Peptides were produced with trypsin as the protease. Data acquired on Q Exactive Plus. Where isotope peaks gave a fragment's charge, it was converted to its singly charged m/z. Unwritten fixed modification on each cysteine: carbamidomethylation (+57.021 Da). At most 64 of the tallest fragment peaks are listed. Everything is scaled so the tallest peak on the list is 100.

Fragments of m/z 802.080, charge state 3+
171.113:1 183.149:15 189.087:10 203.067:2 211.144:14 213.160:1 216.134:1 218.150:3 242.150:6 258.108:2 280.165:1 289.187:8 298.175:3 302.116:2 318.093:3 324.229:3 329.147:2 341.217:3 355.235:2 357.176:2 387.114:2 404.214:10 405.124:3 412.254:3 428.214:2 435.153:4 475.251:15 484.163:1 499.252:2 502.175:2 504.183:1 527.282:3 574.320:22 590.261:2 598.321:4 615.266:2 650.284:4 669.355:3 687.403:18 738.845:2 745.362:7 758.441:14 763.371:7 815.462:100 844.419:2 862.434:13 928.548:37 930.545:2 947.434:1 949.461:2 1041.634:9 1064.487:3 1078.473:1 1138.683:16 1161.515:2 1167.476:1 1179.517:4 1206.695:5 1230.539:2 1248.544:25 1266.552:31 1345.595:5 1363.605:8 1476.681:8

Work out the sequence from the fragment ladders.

Precursor neutral mass is 2403.218 Da (m/z 802.080, charge state 3+).

Stepping through the y ions from the C-terminus, beginning from water plus a proton (19.018):
y2 218.150: +199.132 = a mass that would fit A + K
y3 289.187: +71.037 = A
y4 404.214: +115.027 = D
y5 475.251: +71.037 = A
y6 574.320: +99.069 = V
y7 687.403: +113.083 = L/I
y8 758.441: +71.038 = A
y9 815.462: +57.021 = G
y10 928.548: +113.086 = L/I
y11 1041.634: +113.086 = L/I
y12 1138.683: +97.049 = P
Final y -> MH+: 1265.54 = a gap, not read here

In the b series, reading runs from the N-terminus and begins at a proton (1.007):
b2 189.087: +188.080 = a mass that would fit G + M, or S + T
b4 435.153: +246.066 = a mass that would fit D + M
b6 650.284: +215.131 = a mass that would fit K + S
b7 763.371: +113.087 = L/I
b8 862.434: +99.063 = V
b9 949.461: +87.027 = S
b10 1064.487: +115.026 = D
b11 1179.517: +115.030 = D
b12 1266.552: +87.035 = S
b13 1363.605: +97.053 = P
b14 1476.681: +113.076 = L/I

Combined: [gap 188.080][gap 246.066][gap 215.131]LVSDDSPLLGALVADA[gap 199.132]. These steps give only the mass of each gap. Any L could be I.

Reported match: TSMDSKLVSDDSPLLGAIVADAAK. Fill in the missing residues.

The gap of 188.080 is TS, calculated 188.080.
The gap of 246.066 is MD, calculated 246.067.
The gap of 215.131 is SK, calculated 215.127.
The gap of 199.132 is AK, calculated 199.132.
Calculated mass 2403.220 Da; observed 2403.218 Da.

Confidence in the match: high, 99%
Peak labels: internal LG at 171.113; internal PL-CO at 183.149; b2+ at 189.087; internal DS at 203.067; internal PL at 211.144; internal LV at 213.160; internal SK at 216.134; y2+ at 218.150; internal LGA at 242.150; internal ADA at 258.108; internal SPL-H2O at 280.165; y3+ at 289.187; internal SPL at 298.175; b3-H2O+ at 302.116; internal SDD at 318.093; internal PLL at 324.229; internal ADAA at 329.147; internal GAIV at 341.217; internal LLGA at 355.235; internal VADA at 357.176; y4+ at 404.214; internal SDDS at 405.124; b4+ at 435.153; y5+ at 475.251; y6+ at 574.320; b11++ at 590.261; b6+ at 650.284; y7+ at 687.403; b14++ at 738.845; y8+ at 758.441; b7+ at 763.371; y9+ at 815.462; b8-H2O+ at 844.419; b8+ at 862.434; y10+ at 928.548; b9+ at 949.461; y11+ at 1041.634; b10+ at 1064.487; y12+ at 1138.683; b11-H2O+ at 1161.515; b11+ at 1179.517; b12-H2O+ at 1248.544; b12+ at 1266.552; b13-H2O+ at 1345.595; b13+ at 1363.605; b14+ at 1476.681